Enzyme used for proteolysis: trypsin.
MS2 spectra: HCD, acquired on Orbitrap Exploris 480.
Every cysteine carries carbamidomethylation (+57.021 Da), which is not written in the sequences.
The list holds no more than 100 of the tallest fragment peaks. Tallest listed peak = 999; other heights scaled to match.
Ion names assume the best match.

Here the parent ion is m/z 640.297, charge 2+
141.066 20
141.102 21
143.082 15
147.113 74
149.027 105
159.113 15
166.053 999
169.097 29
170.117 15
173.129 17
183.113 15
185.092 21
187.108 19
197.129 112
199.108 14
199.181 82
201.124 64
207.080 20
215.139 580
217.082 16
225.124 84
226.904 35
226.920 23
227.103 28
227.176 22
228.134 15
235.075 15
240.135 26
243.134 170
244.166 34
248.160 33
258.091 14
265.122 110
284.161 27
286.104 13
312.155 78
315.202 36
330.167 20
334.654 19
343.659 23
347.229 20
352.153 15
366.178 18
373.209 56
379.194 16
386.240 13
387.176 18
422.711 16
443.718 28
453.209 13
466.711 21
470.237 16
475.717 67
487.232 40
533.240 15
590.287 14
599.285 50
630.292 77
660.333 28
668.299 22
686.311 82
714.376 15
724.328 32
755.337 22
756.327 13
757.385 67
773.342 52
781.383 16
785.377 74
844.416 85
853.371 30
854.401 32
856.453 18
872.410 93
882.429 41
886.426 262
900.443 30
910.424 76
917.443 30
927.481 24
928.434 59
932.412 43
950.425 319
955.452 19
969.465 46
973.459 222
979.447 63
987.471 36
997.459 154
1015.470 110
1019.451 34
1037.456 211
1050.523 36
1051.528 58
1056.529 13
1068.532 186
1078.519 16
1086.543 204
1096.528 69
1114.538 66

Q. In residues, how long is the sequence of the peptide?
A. 11 residues.

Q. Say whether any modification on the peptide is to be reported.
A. Yes, namely oxidation on M11.

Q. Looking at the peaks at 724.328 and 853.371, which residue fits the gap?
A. Gap of 129.043 observed, consistent with residue mass 129.043 for glutamate (E).

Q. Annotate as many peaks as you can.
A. 166.053 = y(1) | 265.122 = y(2) | 352.153 = y(3) | 724.328 = y(6) | 853.371 = y(7) | 950.425 = y(8) | 475.717 = y(8)++ | 1037.456 = y(9) | 243.134 = b(2) | 330.167 = b(3) | 928.434 = b(8) | 1015.470 = b(9) | 1114.538 = b(10) | 201.124 = y(2)-CH4SO | 660.333 = y(6)-CH4SO | 886.426 = y(8)-CH4SO | 932.412 = y(8)-H2O | 443.718 = y(8)-CH4SO++ | 466.711 = y(8)-H2O++ | 973.459 = y(9)-CH4SO | 1019.451 = y(9)-H2O | 225.124 = b(2)-H2O | 312.155 = b(3)-H2O | 781.383 = b(7)-H2O | 910.424 = b(8)-H2O | 997.459 = b(9)-H2O | 1096.528 = b(10)-H2O | 215.139 = a(2) | 900.443 = a(8) | 987.471 = a(9) | 1086.543 = a(10) | 159.113 = internal-SV-CO | 169.097 = internal-SV-H2O | 185.092 = internal-SP | 187.108 = internal-SV | 199.108 = internal-PE-CO | 217.082 = internal-SE | 227.103 = internal-PE | 470.237 = internal-SPER | 686.311 = internal-PERSES

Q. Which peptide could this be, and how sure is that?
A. ELSPERSESVM[+15.9949] 0.99

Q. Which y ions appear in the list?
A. y1, y2, y3, y6, y7, y8 and y9.

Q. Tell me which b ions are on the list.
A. b2, b3, b8, b9 and b10.